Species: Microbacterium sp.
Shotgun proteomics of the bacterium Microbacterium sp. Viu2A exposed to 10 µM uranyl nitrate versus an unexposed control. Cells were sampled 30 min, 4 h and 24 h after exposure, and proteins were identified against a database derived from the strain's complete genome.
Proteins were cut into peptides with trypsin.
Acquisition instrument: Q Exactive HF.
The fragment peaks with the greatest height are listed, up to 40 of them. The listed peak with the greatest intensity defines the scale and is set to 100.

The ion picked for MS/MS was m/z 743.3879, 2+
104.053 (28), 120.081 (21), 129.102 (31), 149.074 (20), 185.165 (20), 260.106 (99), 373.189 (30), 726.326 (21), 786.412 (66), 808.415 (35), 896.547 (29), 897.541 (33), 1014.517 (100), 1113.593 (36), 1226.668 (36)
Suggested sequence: MQLVDITQGPLDR (fairly high)
Chemical formula: C63H108N18O21S; Calculated mass: 1484.7657 Da; Mass error: -3.0 ppm; Explained intensity: 65%; Residues whose order the peaks leave open: M1-Q2, D5-I6, T7-R13
Peak labels: 786.412 y7; 1014.517 y9 +DI; 1113.593 y10 +V; 1226.668 y11 +L; 260.106 b2 +MQ; 373.189 b3 +L; 104.053 immonium M